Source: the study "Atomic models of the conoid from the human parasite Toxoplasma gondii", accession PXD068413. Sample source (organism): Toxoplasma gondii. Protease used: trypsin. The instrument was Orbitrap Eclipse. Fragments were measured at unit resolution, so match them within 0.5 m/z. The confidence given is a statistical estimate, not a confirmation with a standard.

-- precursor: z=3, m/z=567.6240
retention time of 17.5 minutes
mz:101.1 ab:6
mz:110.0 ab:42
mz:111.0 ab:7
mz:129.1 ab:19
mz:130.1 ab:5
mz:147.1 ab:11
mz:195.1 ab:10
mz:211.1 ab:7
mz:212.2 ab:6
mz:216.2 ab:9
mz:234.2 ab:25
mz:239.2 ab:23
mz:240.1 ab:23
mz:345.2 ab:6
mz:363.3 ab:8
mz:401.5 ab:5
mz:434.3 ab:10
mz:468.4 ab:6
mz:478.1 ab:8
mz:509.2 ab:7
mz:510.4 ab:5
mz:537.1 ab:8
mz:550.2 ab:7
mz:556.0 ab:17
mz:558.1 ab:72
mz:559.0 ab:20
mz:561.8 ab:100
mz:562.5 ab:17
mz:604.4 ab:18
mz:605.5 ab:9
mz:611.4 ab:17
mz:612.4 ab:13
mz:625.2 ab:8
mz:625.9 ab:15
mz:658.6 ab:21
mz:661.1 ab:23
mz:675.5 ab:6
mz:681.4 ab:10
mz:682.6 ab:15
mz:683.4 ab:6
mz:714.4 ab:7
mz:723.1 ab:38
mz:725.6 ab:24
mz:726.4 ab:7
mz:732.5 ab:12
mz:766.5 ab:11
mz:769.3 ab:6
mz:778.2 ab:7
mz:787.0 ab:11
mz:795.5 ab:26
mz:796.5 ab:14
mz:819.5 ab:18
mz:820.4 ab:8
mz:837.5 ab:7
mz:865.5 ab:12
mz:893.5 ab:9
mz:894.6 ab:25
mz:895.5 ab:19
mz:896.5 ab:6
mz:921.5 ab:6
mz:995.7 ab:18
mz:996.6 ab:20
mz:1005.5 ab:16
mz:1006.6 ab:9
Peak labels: 147.1 is y1 +K | 234.2 is y2 +S | 363.3 is y3 +E | 434.3 is y4 +A | 604.4 is y6 +GL | 675.5 is y7 +A | 732.5 is y8 +G | 819.5 is y9 +S | 537.1 is y12++ +PGV | 658.6 is y14++ +SR | 723.1 is y15++ +E | 787.0 is y16++ +Q | 216.2 is y2-H2O | 345.2 is y3-H2O | 239.2 is b2-H2O | 240.1 is b2-NH3 | 611.4 is b5-H2O | 766.5 is b7-NH3 | 661.1 is b14-H2O++ | 725.6 is b15-H2O++ | 101.1 is a1 | 129.1 is y1-H2O or b2++ | 561.8 is precursor-H2O+++ | 605.5 is y6 13C | 820.4 is y9 13C
Call: QQESRPGVSGAGLAESK
How sure: secure, 99%
Calculated monoisotopic mass: 1699.8489 Da | Share of listed intensity explained: 47% | Cleavages seen: 12 of 16 | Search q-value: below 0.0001 | Species: Toxoplasma gondii | Neutral mass: 1699.850 Da